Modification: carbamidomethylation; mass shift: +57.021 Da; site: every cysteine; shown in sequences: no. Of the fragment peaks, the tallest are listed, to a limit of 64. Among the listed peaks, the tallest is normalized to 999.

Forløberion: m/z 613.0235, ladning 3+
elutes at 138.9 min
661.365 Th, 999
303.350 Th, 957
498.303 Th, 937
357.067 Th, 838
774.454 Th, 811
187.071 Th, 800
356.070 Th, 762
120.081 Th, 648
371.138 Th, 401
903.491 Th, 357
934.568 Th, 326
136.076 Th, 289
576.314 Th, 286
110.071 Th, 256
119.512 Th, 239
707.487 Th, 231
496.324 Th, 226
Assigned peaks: {"y4": 496.324, "y8": 934.568, "b4": 498.303, "b5": 661.365, "b6": 774.454, "b7": 903.491, "internal PDLIH": 576.314, "Imm-H": 110.071, "Imm-Y": 136.076}
Candidate sequences: {"RLLDYLEPDLIHVLK": "90%"}
Precursor error: -1.2 ppm; Share of listed intensity explained: 48%; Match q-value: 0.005; Observed mass: 1836.049 Da

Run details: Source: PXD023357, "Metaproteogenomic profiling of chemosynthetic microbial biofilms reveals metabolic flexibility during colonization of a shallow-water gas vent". The proteins underwent trypsin digestion.